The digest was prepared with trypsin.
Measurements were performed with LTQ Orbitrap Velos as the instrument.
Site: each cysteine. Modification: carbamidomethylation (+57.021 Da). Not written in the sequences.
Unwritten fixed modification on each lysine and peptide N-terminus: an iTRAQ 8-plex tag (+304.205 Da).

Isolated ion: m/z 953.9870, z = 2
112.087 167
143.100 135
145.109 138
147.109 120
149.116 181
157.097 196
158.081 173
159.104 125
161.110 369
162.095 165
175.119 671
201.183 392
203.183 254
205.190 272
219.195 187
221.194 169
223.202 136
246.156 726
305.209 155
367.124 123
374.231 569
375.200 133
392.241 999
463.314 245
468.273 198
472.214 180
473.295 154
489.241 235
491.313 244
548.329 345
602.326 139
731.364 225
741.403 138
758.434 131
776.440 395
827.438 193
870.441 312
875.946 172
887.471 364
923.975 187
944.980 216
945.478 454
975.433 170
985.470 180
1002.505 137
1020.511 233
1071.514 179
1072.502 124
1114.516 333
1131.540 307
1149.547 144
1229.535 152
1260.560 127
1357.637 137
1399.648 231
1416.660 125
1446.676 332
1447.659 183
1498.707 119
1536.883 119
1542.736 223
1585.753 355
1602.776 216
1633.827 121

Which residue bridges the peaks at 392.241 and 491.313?
Observed difference: 99.072. Matching residue: valine (V). Residue mass: 99.068.

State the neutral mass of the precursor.
It is 1905.959 Da, since (m/z − 1.00728) × 2 gives that value.

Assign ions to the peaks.
b(1) at 392.241, y(2) at 246.156, y(1) at 175.119, p-NH3++ at 945.478, b(5) at 776.440, y(7) at 887.471, b(3) at 548.329, y(9)-NH3 at 1114.516, y(7)-NH3 at 870.441, y(9) at 1131.540, a(2) at 463.314, b(2) at 491.313, y(4) at 489.241, b(7) at 1020.511, y(12)-NH3 at 1399.648, p-H2O++ at 944.980, int. VG at 157.097, y(4)-NH3 at 472.214, y(8)-NH3 at 985.470, imm(R-NH3) at 112.087, b(2)-H2O at 473.295, y(10)-NH3 at 1229.535, b(8) at 1149.547, y(6)-NH3 at 741.403, y(8) at 1002.505, y(3) at 375.200, y(6) at 758.434, y(12) at 1416.660, y(13)-NH3 at 1498.707

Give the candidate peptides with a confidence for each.
1) SVGLDEDEIRNEAR (prob. 99%)

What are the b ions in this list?
b1, b2, b3, b5, b7 and b8.

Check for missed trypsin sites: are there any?
1: after R10.

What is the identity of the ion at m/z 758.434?
The ion at m/z 758.434 is y(6), corresponding to the last 6 residues (IRNEAR), charge 1+.

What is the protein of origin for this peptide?
Uncharacterized protein (PHATRDRAFT_37959, B7G4J1), residues 144 to 157.